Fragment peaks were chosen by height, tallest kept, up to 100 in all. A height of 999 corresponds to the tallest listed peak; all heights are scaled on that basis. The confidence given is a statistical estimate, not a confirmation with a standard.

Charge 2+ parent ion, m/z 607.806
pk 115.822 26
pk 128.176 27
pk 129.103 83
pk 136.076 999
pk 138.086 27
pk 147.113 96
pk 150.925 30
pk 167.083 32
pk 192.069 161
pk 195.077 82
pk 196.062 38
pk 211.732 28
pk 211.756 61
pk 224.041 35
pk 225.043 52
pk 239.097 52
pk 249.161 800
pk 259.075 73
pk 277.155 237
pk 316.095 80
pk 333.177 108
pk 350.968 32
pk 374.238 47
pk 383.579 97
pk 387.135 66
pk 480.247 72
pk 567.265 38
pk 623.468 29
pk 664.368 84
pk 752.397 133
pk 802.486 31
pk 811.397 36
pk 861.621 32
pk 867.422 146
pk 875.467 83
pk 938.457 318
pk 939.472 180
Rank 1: YLADGGTYNLK
Estimated confidence: 99%
Modifications: none
Chemical formula: C55H83N13O18
Calculated monoisotopic mass: 1213.5979 Da
Share of listed intensity explained: 63%
Cleavages seen: 5 of 10
Protein: Amidase enhancer (lytB, Q02113)
Protein positions: 347-357
Taxon: Bacillus subtilis
Order not shown by the fragments: Y1-L2, G5-Y8, N9-L10
Fragment assignments:
- 147.11: y1
- 374.24: y3
- 752.40: y7
- 867.42: y8
- 938.46: y9
- 277.16: b2
- 129.10: y1-H2O
- 249.16: a2
- 136.08: imm. Y

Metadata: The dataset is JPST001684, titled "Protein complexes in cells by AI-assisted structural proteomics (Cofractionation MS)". Source species: Bacillus subtilis subsp. subtilis str. 168. Conditions of this sample: strain: 168. Digest: trypsin. Acquisition instrument: Q Exactive.